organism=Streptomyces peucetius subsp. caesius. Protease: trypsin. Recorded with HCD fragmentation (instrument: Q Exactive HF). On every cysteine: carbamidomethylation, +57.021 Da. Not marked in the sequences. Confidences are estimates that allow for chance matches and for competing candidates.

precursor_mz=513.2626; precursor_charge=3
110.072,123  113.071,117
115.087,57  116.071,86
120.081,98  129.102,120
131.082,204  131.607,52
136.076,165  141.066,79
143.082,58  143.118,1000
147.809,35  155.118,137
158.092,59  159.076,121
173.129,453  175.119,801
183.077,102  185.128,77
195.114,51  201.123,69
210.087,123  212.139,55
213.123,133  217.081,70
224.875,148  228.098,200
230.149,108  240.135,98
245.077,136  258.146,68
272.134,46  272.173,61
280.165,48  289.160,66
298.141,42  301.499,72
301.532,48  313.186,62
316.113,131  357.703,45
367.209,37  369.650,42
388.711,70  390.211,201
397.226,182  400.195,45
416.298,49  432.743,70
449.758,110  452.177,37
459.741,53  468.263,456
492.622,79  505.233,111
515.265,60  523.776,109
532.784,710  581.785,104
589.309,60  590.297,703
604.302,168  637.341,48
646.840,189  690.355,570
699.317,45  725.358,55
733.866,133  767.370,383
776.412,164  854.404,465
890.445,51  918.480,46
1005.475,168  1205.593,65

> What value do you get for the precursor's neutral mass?
It comes to 1536.766 Da, via (m/z − 1.00728) × 3.

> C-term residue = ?
Arginine [R].

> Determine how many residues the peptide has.
Number of residues: 14.

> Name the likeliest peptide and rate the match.
- ASSIDEAAPHRLDR: very high, 99%

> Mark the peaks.
175.119,y1
397.226,y6 2+
432.743,y7 2+
468.263,y8 2+
532.784,y9 2+
590.297,y10 2+
646.840,y11 2+
690.355,y12 2+
733.866,y13 2+
159.076,b2
158.092,y1-NH3
272.134,y2-H2O
776.412,y6-NH3
388.711,y6-NH3 2+
523.776,y9-H2O 2+
581.785,y10-NH3 2+
725.358,y13-NH3 2+
141.066,b2-H2O
228.098,b3-H2O
131.082,a2
115.087,AA-CO internal
143.082,AA internal
173.129,SI-CO internal
201.123,SI internal
217.081,DE-CO internal
240.135,AAP internal
245.077,DE internal
316.113,DEA internal
110.072,Imm-H

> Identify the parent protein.
RNA methyltransferase (OGH68_06435, A0ABY6I2D5), residues 204 to 217.

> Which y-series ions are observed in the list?
y1, y6, y7, y8, y9, y10, y11, y12 and y13.

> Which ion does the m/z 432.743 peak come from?
At m/z 432.743: y7 2+, corresponding to the last 7 residues (APHRLDR), charge 2+.

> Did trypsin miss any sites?
Total missed: 1 (after R11).